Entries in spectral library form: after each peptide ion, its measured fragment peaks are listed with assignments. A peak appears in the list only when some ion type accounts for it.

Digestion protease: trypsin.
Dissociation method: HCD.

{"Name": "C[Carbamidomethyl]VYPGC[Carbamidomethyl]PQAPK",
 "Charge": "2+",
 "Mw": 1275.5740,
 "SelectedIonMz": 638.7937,
 "mzs": [129.102,130.086,133.043,136.075,141.102,147.113,169.096,226.119,226.156,232.111,244.164,260.106,297.156,315.114,315.204,395.174,423.169,427.713,509.244,540.223,540.311,611.257,757.369,854.417,1017.480],
 "intensities": [245,21,54,127,74,46,96,17,23,999,109,648,27,67,17,19,139,184,100,39,201,179,113,915,406],
 "ann": ["y1-H2O","y1-NH3","a1","imm Y","internal-AP-CO","y1","internal-AP","internal-PQ","y2-H2O","a2","y2","b2","internal-PQA","internal-PGC[Carbamidomethyl]","y3","a3","b3","y8^2","y9^2","internal-PGC[Carbamidomethyl]PQ","y5","internal-PGC[Carbamidomethyl]PQA","y7","y8","y9"]}
Estimated confidence: 0.99

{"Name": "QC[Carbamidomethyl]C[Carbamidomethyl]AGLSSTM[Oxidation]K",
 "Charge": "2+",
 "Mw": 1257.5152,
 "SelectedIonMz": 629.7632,
 "mzs": [129.102,130.087,133.043,147.113,272.068,289.097,294.149,395.200,432.101,482.233,502.158,503.142,505.262,560.157,569.261,620.769,675.367,682.348,739.366,746.406,810.403,906.438,970.439],
 "intensities": [999,128,485,208,164,266,128,52,192,116,40,58,199,208,402,531,362,112,512,214,299,273,269],
 "ann": ["y1-H2O","y1-NH3","imm C(cam)","y1","b2-NH3","b2","y2","y3","b3-NH3","y4","b4-H2O","b4-NH3","y5-CH4SO","b5-NH3","y5","parent-H2O^2","y7-CH4SO","y6","y7","y8-CH4SO","y8","y9-CH4SO","y9"]}
Estimated confidence: 0.99